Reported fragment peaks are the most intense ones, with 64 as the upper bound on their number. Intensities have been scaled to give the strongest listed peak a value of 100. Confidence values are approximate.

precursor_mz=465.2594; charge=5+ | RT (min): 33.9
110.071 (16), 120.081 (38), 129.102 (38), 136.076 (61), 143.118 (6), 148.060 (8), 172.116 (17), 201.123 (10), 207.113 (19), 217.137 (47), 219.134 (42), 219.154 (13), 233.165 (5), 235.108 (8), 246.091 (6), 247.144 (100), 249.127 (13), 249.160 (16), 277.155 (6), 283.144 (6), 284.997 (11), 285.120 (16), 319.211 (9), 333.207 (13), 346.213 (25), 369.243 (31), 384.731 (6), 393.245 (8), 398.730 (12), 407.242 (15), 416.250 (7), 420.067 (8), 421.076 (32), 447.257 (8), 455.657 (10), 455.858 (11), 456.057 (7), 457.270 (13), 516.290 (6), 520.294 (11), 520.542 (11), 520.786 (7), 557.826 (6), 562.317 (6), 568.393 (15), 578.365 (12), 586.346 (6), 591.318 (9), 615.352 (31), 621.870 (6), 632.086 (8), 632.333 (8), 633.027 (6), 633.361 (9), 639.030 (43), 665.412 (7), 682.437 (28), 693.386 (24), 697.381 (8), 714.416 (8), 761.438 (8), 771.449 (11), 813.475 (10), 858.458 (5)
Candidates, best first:
  MIYASSKDAIKKKFQGIKHE (99%)
Modifications: none
Molecular formula: C105H172N28O29S
Calculated mass: 2321.2566 Da
Mass error: +1.7 ppm
Share of listed intensity explained: 33%
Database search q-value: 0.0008
Protein's organism: Homo sapiens
Observed mass: 2321.261 Da
Peak identities:
148.060  y(1)
285.120  y(2)
207.113  y(3)^2+
858.458  y(7)
557.826  y(9)^2+
621.870  y(10)^2+
771.449  y(13)^2+
586.346  y(15)^3+
615.352  y(16)^3+
639.030  y(17)^3+
693.386  y(18)^3+
217.137  a(2)
110.071  immonium H
120.081  immonium F
136.076  immonium Y

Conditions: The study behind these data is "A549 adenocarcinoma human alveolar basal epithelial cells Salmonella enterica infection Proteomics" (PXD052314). The study's record names Escherichia coli and Homo sapiens. The sample: strain: A549; material: cells. Measurement was carried out with no protease digestion. Setup: Orbitrap Exploris 480, HCD.